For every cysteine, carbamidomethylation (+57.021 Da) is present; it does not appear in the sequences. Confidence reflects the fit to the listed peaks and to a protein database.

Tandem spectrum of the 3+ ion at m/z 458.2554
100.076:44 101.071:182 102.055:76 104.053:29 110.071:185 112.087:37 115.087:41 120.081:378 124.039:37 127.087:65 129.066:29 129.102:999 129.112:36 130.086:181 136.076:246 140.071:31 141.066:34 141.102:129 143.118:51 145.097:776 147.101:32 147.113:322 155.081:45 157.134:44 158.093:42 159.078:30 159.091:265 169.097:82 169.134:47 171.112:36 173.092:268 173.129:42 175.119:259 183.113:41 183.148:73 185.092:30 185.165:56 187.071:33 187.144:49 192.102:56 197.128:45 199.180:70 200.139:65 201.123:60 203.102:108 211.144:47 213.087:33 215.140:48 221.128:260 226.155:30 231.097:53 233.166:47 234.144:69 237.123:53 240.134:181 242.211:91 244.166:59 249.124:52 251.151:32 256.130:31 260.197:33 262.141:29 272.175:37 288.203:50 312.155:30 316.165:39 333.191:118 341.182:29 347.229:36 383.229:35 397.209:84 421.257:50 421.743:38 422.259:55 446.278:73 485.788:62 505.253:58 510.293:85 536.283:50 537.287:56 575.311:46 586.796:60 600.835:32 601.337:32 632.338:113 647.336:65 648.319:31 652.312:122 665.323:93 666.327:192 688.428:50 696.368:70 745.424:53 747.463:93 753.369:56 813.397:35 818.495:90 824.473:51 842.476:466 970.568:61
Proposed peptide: TATEKPLGELWK (0.99)
Precursor mass error: +3.3 ppm | Explained intensity: 45% | Bond coverage: 8 of 11 | Organism: Homo sapiens
Assignments:
  102.055 Imm-E
  129.102 y1-H2O
  130.086 y1-NH3
  145.097 a2
  147.113 y1
  155.081 b2-H2O
  159.091 Imm-W
  173.092 b2
  256.130 b3-H2O
  316.165 y2-NH3
  333.191 y2
  397.209 internal PLGE
  421.743 y7^2+
  446.278 y3
  485.788 y8^2+
  510.293 internal PLGEL
  600.835 y10^2+
  601.337 y10^2+ iso1
  632.338 y5
  696.368 internal PLGELW
  745.424 y6
  824.473 y7-H2O
  842.476 y7
  970.568 y8

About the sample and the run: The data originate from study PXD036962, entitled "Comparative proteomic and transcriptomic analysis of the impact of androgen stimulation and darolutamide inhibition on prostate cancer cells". The specimen is from Homo sapiens. Androgen-sensitive VCaP prostate cancer cells were stimulated with the synthetic androgen R1881 and treated with the AR antagonist darolutamide, and profiled by label-free proteomics at two time points. The study compares protein responses with transcript responses to androgen stimulation and AR inhibition. VCaP cells lysed in 5% SDS, trypsin digestion (S-trap), high-pH reverse phase fractionation into 6 fractions, 2 h nanoLC-MS/MS on Q Exactive Plus, label-free quantification with MaxQuant. Experimental condition: strain: VCaP; material: prostate cancer cell line. The peptides result from digestion with trypsin. MS/MS on Q Exactive Plus, fragmentation by HCD.